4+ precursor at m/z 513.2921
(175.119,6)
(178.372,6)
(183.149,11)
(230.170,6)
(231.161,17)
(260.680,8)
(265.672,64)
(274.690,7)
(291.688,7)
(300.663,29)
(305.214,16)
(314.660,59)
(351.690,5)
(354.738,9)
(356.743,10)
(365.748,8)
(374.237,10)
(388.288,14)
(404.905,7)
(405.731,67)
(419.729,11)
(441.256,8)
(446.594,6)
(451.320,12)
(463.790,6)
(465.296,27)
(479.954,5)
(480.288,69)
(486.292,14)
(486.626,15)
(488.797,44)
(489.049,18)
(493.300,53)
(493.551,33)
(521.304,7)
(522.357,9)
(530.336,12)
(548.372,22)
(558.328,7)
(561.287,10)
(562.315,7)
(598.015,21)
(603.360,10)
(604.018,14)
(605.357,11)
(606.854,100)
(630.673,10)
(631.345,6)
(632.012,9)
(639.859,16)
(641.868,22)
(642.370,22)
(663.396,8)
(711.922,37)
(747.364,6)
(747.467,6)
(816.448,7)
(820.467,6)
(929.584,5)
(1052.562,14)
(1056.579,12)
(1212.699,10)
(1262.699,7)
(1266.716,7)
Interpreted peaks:
* 606.854 = y8²⁺
* 265.672 = b2-H3PO4²⁺
* 314.660 = b2²⁺
* 488.797 = precursor-H3PO4⁴⁺
* 711.922 = y10²⁺
* 465.296 = y5²⁺
* 548.372 = y2
* 489.049 = precursor-H3PO4⁴⁺ isotope
* 231.161 = b1²⁺
* 305.214 = whole tag
* 451.320 = y1
* 530.336 = b2-H3PO4
* 419.729 = b4²⁺
* 561.287 = b7²⁺
* 1212.699 = y8
* 663.396 = y9²⁺
* 404.905 = y8³⁺
* 558.328 = y7²⁺
* 274.690 = y2²⁺
* 521.304 = y6-NH3²⁺
* 929.584 = y5
Match: [TMTpro]-RS[Phospho]PLPGEPQRPK[TMTpro]
Conf.: very strong
Modified residues: a TMTpro tag on the N-terminus, phosphorylation on S2 and a TMTpro tag on K12
Chemical formula: C75[13C]14H151N22[15N]4O26P
Mass error: +0.6 ppm
Share of listed intensity explained: 44%
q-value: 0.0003
Source protein: DNA fragmentation factor subunit alpha (Dffa, O54786)
Location: 313-324
Protein's organism: Mus musculus
Neutral mass: 2049.139 Da
Residues the ladder does not order: G6-E7, P8-R10

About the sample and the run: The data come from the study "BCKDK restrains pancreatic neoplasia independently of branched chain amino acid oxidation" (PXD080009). The sample was taken from Mus musculus. The digestion used trypsin. Acquired on Orbitrap Fusion Lumos with HCD.